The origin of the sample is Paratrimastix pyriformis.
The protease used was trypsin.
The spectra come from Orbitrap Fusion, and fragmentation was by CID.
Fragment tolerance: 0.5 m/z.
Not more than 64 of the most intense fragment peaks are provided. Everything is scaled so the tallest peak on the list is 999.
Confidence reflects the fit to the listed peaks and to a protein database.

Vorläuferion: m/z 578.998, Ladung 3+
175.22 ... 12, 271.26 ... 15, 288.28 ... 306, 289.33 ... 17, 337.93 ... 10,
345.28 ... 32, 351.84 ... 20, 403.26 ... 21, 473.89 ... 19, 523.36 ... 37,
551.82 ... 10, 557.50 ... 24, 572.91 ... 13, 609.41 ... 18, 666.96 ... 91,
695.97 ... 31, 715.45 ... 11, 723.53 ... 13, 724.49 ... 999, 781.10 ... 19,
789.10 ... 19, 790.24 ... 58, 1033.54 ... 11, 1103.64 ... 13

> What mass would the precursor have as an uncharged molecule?
Subtract 1.00728 from the m/z and multiply the result by 3: 1733.972 Da.

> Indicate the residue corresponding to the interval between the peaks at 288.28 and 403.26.
Observed 114.98, residue mass 115.03, matched to aspartate (D).

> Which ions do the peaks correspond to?
724.49 b(9)^2, 288.28 y(2), 666.96 b(8)^2, 523.36 b(5)^2, 345.28 b(1), 695.97 y(10)^2, 403.26 y(3), 1033.54 y(9)

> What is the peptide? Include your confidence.
(tmt)-DK(tmt)PFVTADDLR, 99%